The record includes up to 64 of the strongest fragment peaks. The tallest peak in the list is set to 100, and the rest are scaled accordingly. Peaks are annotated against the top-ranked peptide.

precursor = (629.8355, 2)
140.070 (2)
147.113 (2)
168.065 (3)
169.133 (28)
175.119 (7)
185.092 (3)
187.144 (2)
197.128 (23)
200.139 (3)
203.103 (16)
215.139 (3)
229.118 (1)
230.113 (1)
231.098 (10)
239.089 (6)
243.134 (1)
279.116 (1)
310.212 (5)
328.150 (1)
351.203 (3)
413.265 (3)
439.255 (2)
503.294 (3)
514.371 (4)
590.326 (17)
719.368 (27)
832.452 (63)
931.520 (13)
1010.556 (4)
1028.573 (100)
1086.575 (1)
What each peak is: 175.119 -> y1+ +R, 503.294 -> y4+ +SLQ, 590.326 -> y5+ +S, 719.368 -> y6+ +E, 832.452 -> y7+ +L, 931.520 -> y8+ +V, 1028.573 -> y9+ +P, 231.098 -> b2+ +TE, 328.150 -> b3+ +P, 1010.556 -> y9-H2O+, 203.103 -> a2+, 169.133 -> internal-PV-CO, 197.128 -> internal-PV, 215.139 -> internal-LE-CO, 243.134 -> internal-LE, 310.212 -> internal-PVL, 439.255 -> internal-EPVL
Rank 1: TEPVLESSLQR - 0.99
Mods: none; Mass error: -0.0 ppm; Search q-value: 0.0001; Protein match: Traf2 and NCK-interacting protein kinase (Tnik, P83510); Protein positions: 685-695; Observed mass: 1257.656 Da

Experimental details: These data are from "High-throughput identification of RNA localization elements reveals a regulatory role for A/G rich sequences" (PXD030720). The biological material was derived from Mus musculus. Sample details: material: RNA pull-down eluate from differentiated neuronal cell lysate; extract: desthiobiotinylated RNA affinity purification. Digestion of the proteins employed trypsin. The mass spectrometer was Q Exactive HF. Peaks come from MaxQuant's processed lists, in which most multiply charged fragments are given as 1+.